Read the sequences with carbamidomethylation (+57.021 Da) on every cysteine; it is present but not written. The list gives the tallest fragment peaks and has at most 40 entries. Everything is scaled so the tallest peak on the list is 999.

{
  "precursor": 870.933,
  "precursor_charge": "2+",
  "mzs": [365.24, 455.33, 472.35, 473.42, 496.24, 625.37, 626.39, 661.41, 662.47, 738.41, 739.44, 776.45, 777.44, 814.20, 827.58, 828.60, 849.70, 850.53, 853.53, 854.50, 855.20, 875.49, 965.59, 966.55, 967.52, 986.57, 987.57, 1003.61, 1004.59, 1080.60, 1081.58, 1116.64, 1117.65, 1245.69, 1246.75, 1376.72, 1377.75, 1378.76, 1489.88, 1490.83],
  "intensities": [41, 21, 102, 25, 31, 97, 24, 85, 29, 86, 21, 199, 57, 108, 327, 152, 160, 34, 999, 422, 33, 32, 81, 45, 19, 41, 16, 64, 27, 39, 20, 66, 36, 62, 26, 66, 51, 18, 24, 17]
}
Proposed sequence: [+27.9949]-AHLM[+15.9949]EIQVNGGTVAEK, 0.35 / something unlisted, 0.65
Precursor neutral mass: 1739.851 Da
Ion assignments: 661.41 -> y7, 1080.60 -> b9, 849.70 -> b7-H2O, 1376.72 -> b13-H2O, 662.47 -> y7 13C, 1081.58 -> b9 13C

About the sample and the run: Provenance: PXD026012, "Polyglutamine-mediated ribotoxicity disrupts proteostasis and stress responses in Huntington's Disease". Species in the dataset: Homo sapiens and Mus musculus. Recorded for this sample: method: CID, ion trap MS/MS peak list (MaxQuant). Protein cleavage by trypsin. Fragment tolerance: 0.5 m/z.